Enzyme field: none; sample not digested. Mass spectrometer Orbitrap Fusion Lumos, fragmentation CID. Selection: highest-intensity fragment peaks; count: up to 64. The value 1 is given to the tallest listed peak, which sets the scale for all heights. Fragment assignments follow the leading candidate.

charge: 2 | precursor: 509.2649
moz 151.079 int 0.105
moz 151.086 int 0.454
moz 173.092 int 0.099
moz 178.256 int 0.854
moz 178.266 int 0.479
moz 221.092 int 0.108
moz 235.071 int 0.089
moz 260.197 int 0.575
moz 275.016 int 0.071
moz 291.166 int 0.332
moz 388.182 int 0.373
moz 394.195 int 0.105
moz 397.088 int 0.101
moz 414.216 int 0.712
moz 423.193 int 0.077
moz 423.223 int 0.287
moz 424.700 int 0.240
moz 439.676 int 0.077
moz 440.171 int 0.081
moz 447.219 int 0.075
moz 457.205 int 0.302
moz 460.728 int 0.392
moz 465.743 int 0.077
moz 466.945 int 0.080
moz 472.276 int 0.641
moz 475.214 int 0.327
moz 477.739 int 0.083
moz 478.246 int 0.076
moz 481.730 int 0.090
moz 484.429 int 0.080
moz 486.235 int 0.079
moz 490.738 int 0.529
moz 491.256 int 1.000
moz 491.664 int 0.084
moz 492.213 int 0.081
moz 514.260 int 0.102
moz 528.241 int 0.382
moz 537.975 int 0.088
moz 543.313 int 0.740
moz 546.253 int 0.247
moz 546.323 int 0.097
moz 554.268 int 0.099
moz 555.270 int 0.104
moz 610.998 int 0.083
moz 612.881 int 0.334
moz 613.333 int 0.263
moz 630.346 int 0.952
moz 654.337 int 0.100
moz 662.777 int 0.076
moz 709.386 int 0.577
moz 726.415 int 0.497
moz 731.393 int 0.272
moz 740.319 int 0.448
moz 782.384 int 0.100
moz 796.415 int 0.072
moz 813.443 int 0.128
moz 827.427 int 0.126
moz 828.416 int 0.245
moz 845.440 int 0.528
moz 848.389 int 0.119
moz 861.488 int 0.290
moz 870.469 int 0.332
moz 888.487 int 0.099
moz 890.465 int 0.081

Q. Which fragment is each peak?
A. 260.197 (y2 +LK), 472.276 (y4 +PD), 543.313 (y5 +A), 630.346 (y6 +S), 731.393 (y7 +T), 845.440 (y8 +N), 423.223 (y8^2), 173.092 (b2 +AT), 388.182 (b4 +NT), 475.214 (b5 +S), 546.253 (b6 +A), 827.427 (y8-H2O), 828.416 (y8-NH3), 414.216 (y8-H2O^2), 457.205 (b5-H2O), 528.241 (b6-H2O), 740.319 (b8-H2O), 447.219 (a5)

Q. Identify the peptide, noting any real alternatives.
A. ATNTSAPDLK 99%

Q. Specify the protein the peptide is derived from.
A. Microtubule-associated protein 4 (MAP4, P27816), residues 924 to 933.

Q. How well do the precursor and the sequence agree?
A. Calculation gives m/z 509.2642, hence an error of +1.4 ppm.

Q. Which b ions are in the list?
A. b2, b4, b5 and b6.